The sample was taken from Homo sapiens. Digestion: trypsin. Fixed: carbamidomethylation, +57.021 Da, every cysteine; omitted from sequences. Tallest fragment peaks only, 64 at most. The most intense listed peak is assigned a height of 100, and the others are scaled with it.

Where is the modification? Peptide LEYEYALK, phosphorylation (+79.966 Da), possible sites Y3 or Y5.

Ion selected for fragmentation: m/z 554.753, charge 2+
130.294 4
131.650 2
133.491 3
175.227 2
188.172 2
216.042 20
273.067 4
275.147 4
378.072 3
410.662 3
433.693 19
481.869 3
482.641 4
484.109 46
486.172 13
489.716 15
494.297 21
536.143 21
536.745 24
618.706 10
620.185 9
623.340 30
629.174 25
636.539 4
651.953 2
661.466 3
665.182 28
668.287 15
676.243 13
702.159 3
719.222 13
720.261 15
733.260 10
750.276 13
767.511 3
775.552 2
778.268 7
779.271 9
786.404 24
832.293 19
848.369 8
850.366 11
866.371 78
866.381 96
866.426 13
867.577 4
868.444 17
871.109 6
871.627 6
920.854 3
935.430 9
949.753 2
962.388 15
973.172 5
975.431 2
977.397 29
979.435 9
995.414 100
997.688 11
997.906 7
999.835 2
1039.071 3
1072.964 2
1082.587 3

The modification lies on Y3, hence LEY[Phospho]EYALK. The observation of y4 at 494.297 and y5 at 623.340 is consistent with Y3 and inconsistent with Y5.

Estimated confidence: very high, 99%
Ion assignments:
216.042: imm. Y(ph)
433.693: y6(2+)
494.297: y4
536.143: Y[Phospho]EY internal
623.340: y5
665.182: EY[Phospho]EY internal
750.276: a5
778.268: b5
848.369: y6-H2O
866.371: y6
962.388: b7
977.397: y7-H2O
995.414: y7